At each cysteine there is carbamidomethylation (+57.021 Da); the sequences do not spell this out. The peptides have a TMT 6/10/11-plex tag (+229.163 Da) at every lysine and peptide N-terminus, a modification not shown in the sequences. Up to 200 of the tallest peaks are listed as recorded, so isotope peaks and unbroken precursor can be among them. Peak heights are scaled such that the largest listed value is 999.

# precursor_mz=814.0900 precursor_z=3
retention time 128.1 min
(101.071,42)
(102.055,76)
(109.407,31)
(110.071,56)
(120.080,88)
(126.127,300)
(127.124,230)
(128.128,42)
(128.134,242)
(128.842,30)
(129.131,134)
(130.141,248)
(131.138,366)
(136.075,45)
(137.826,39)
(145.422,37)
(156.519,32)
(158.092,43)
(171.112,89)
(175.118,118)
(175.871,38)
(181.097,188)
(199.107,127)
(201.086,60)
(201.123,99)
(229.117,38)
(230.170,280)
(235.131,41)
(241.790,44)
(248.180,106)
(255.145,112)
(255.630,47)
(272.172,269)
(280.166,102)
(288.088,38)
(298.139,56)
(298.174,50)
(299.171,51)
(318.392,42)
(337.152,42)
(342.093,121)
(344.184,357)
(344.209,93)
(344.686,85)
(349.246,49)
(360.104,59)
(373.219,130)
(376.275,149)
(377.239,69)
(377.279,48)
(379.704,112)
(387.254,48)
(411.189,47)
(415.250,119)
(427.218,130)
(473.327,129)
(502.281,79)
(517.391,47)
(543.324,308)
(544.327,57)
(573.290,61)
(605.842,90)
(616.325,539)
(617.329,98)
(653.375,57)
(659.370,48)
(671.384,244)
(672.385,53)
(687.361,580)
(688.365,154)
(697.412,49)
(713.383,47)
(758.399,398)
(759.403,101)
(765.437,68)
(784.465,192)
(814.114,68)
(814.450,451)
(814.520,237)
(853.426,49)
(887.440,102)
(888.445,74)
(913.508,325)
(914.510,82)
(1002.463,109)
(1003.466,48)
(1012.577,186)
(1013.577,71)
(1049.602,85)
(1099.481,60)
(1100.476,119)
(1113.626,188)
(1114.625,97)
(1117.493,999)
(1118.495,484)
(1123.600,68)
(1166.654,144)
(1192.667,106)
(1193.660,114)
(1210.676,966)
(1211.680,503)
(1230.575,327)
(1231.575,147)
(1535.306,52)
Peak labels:
y1 +R 175.12
y2 +P 272.17
y3 +T 373.22
y5 +GL 543.32
y6 +Q 671.38
y7 +L 784.47
y8 +E 913.51
y9 +V 1012.58
y10 +T 1113.63
y11 +P 1210.68
y11²⁺ 605.84
b1 +N 344.21
b2 +A 415.25
b3 +S 502.28
b4 +N 616.33
b5 +A 687.36
b6 +A 758.40
b7 +E 887.44
b8 +D 1002.46
b9 +D 1117.49
b10 +L 1230.58
y1-NH3 158.09
y2-NH3 255.15
y6-H2O 653.38
y11-H2O 1192.67
y11-NH3 1193.66
b9-H2O 1099.48
b9-NH3 1100.48
a2 387.25
a5 659.37
internal-GL 171.11
internal-PT-H2O 181.10
internal-PT 199.11
internal-AE 201.09
internal-TV 201.12
internal-DL 229.12
internal-PTV-H2O 280.17
internal-PTV 298.17
internal-LQG 299.17
internal-EDD-H2O 342.09
internal-EDD 360.10
internal-DLPT 427.22
immonium Q 101.07
immonium E 102.06
cleaved tag 230.17
tag reporter 126.13
tag reporter 127.12
tag reporter 128.13
tag reporter 128.13
tag reporter 129.13
tag reporter 130.14
tag reporter 131.14
y5 13C 544.33
b4 13C 617.33
y6 13C 672.39
b5 13C 688.37
b6 13C 759.40
b7 13C 888.45
y8 13C 914.51
b8 13C 1003.47
y9 13C 1013.58
y10 13C 1114.63
b9 13C 1118.50
y11 13C 1211.68
b10 13C 1231.58
Proposed sequence: NASNAAEDDLPTVELQGLTPR
Estimated probability: 99%
Modified residues: only the fixed ones | Elemental formula: C100[13C]4H171N28[15N]O38 | Calculated monoisotopic mass: 2439.2444 Da | Mass error: +1.5 ppm | Matched intensity: 79% | Protein match: Transglutaminase-like domain-containing protein (F13A1, A0ABI7ZQ87) | Protein positions: 18-38 | Species: Felis catus | Precursor neutral mass: 2439.248 Da

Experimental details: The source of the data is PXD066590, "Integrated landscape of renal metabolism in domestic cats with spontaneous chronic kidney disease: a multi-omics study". This sample is of Felis catus origin. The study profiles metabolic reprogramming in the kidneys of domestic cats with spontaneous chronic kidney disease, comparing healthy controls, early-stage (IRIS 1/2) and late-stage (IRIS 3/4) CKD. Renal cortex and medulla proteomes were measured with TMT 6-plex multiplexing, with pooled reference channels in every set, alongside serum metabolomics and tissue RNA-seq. The sample: material: kidney cortex. Enzymatic digestion was performed using trypsin. Spectrometer: Orbitrap Fusion Lumos.